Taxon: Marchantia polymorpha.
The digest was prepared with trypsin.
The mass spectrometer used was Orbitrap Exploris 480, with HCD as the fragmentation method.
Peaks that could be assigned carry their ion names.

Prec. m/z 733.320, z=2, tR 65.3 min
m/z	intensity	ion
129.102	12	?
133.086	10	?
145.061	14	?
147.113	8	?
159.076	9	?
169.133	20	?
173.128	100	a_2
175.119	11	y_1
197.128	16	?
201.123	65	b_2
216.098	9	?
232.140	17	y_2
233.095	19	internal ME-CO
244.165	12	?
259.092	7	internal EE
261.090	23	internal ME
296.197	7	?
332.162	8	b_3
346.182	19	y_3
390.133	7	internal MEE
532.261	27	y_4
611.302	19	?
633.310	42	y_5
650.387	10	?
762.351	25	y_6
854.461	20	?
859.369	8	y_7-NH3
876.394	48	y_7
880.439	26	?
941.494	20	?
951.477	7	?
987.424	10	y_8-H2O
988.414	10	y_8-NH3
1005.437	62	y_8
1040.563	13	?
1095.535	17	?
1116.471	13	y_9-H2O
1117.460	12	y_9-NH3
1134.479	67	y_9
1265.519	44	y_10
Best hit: SLMEENETWNGR
Confidence: 99%
Modifications: none; Theoretical neutral mass: 1464.6303 Da; Intensity explained: 72%; Backbone bonds with an ion: 10 of 11; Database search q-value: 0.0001; Residues whose order the peaks leave open: S1-L2